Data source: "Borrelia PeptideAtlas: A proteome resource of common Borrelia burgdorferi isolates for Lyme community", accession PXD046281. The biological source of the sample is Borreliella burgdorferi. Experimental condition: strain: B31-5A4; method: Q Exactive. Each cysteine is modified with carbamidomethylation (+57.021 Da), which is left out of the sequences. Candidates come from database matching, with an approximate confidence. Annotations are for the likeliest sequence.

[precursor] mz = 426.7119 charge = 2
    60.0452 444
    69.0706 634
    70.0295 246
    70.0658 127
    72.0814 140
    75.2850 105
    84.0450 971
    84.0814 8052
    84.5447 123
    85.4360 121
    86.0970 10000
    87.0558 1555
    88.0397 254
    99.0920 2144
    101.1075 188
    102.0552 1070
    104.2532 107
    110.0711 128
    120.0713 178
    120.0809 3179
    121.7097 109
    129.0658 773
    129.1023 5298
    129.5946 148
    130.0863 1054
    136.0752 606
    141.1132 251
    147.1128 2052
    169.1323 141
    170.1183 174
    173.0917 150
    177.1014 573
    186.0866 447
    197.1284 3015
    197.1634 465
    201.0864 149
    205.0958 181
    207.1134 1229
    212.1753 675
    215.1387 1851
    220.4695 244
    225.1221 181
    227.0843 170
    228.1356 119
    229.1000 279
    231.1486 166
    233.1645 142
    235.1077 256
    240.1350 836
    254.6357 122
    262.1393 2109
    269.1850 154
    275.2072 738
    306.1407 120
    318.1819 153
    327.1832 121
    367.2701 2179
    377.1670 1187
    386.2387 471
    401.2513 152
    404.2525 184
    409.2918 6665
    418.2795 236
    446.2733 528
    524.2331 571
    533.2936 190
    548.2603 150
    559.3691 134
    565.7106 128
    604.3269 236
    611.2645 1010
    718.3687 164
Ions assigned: 147.1128 y(1) | 262.1393 y(2) | 377.1670 y(3) | 524.2331 y(4) | 611.2645 y(5) | 306.1407 y(5)^2 | 129.1023 y(1)-H2O | 130.0863 y(1)-NH3 | 225.1221 b(2)-NH3 | 60.0452 Imm-S | 84.0814 Imm-K-NH3 | 101.1075 Imm-K | 120.0809 Imm-F
Plausible peptides:
- [Acetyl]-KASFN[Deamidated]N[Deamidated]K	99%
Formula: C37H57N9O14 | Monoisotopic mass: 851.4025 Da | Precursor error: +7.9 ppm | Intensity explained: 37% | Bonds covered: 5 of 6 | Stretches of unproven order: K1-A2